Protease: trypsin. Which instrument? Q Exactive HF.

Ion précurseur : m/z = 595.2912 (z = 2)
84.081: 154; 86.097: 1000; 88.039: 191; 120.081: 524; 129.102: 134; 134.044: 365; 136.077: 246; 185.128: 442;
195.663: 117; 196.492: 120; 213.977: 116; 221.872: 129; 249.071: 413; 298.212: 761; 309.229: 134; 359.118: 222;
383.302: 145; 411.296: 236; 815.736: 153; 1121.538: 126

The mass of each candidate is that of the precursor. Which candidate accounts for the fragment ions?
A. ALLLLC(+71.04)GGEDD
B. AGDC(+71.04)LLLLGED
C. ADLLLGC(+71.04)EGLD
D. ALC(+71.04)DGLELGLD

Answer: A (ALLLLC(+71.04)GGEDD). b and y ions matched in the spectrum: 5 for A, 1 for B, 1 for C and 2 for D.

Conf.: very high, 99%
Fragment ions:
86.097 → immonium L/I
88.039 → immonium D
134.044 → y(1)
185.128 → b(2)
249.071 → y(2)
298.212 → b(3)
359.118 → internal GGED
383.302 → a(4)
411.296 → b(4)